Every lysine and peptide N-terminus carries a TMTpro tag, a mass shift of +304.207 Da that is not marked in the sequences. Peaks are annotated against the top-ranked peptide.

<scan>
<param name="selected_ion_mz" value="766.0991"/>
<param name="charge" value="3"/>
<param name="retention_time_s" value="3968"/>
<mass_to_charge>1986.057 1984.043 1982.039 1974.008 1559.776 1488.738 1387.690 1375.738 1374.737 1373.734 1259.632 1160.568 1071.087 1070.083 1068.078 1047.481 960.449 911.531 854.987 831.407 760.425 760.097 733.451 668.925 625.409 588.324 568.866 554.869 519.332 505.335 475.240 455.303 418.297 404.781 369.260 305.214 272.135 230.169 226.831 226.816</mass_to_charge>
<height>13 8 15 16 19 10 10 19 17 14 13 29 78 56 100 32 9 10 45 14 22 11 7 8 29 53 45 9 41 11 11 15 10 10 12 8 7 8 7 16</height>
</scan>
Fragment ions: 475.240 y3, 588.324 y4, 831.407 y6, 960.449 y7, 1047.481 y8, 1160.568 y9, 1259.632 y10, 1387.690 y11, 1488.738 y12, 1559.776 y13, 369.260 b1(2+), 404.781 b2(2+), 455.303 b3(2+), 519.332 b4(2+), 568.866 b5(2+), 625.409 b6(2+), 668.925 b7(2+), 733.451 b8(2+), 854.987 b10(2+), 911.531 b11(2+), 272.135 y2-17, 760.097 prec-18(3+), 760.425 prec-17(3+), 305.214 cleaved tag
Best candidate: KATQVLSEQDIWNR [0.99]
Elemental formula: C89[13C]14H168N24[15N]4O30; Calculated monoisotopic mass: 2295.2832 Da; Share of listed intensity explained: 54%; Taxon: Bdellovibrio bacteriovorus; Observed mass: 2295.275 Da; Residues whose order the peaks leave open: Q9-D10, W12-R14

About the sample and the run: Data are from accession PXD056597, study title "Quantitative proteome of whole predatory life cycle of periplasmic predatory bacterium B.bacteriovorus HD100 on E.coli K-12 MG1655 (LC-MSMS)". The sample under study is from Bdellovibrio bacteriovorus HD100. The sample: strain: HD100 and K-12 MG1655; material: cell pellet; genotype: wild type; medium: Ca/HEPES buffer. The proteins were cleaved with trypsin. The instrument was Orbitrap Fusion Lumos.